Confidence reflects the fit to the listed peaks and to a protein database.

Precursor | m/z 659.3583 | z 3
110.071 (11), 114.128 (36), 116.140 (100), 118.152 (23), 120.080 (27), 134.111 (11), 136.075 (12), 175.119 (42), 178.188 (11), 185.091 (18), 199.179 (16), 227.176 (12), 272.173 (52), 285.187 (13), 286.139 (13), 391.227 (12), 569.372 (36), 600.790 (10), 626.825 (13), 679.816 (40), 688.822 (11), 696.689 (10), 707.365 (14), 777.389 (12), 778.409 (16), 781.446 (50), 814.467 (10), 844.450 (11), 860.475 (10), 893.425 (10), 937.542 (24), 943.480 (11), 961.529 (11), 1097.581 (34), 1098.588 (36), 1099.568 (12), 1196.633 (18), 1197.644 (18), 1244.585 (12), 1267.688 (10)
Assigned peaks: 175.119 is y_1 +R, 569.372 is y_4 +SK(me2+4)F, 285.187 is y_4^2, 781.446 is y_6 +PD, 391.227 is y_6^2, 937.542 is y_8 +GV, 1097.581 is y_9 +C(cam), 1196.633 is y_10 +V, 1267.688 is y_11 +A, 118.152 is a_1, 286.139 is internal-LDG, 120.080 is imm(F), 1098.588 is y_9 iso1, 1197.644 is y_10 iso1
Suggested sequence: (me2+4)-ILDGMFAVC(cam)GVPDSK(me2+4)FR
How sure: toss-up, 40%
Close rivals: none

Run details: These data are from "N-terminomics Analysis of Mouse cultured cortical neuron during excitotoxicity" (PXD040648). Biological source: Mus musculus. RIPA lysates, acetone precipitation, reduction/alkylation, light/heavy formaldehyde dimethylation, 1:1 mixing, trypsin digestion, polyglycerol-aldehyde negative selection of N-terminal peptides (TAILS), SDB-RPS desalting, fractionation, LC-MS/MS on LTQ-Orbitrap. The sample: strain: C57BL/6; material: primary cortical neurons (embryonic, 7 days in vitro); medium: neurobasal medium with B27; extract: N-terminal peptide enrichment (TAILS); fraction: fraction 2. The sample was digested using trypsin. The measurements used LTQ Orbitrap as the mass spectrometer and HCD for fragmentation.